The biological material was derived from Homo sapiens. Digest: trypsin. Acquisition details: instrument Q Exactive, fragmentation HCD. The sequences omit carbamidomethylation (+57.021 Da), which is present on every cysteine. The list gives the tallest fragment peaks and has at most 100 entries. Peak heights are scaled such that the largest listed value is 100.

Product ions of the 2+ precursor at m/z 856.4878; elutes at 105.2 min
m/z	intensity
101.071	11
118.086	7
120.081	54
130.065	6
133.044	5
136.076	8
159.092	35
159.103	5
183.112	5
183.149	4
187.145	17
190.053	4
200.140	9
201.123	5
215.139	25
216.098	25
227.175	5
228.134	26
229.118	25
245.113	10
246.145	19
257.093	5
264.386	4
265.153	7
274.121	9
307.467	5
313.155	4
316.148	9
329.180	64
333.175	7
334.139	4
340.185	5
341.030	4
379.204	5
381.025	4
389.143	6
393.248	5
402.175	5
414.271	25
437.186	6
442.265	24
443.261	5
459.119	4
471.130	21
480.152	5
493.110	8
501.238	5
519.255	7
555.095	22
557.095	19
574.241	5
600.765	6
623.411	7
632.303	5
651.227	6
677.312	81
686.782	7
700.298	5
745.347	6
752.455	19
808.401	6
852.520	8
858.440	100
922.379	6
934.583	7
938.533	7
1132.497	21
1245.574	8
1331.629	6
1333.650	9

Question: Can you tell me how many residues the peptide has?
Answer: Residue count: 15.

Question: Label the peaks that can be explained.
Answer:
- imm. Q, 101.071
- y1, 118.086
- imm. W, 159.092
- a2, 187.145
- b2, 215.139
- y2-H2O, 228.134
- y2-NH3, 229.118
- y2, 246.145
- y3-NH3, 316.148
- b3, 329.180
- y3, 333.175
- internal WSQ, 402.175
- a4, 414.271
- b4, 442.265
- y4, 519.255
- internal PVLTVI, 623.411
- b8, 852.520

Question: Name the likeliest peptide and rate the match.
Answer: TLNIPVLTVIEWSQV
Estimated probability: 99%

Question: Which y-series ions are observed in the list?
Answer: y1, y2, y3 and y4.

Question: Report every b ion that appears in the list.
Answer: b2, b3, b4 and b8.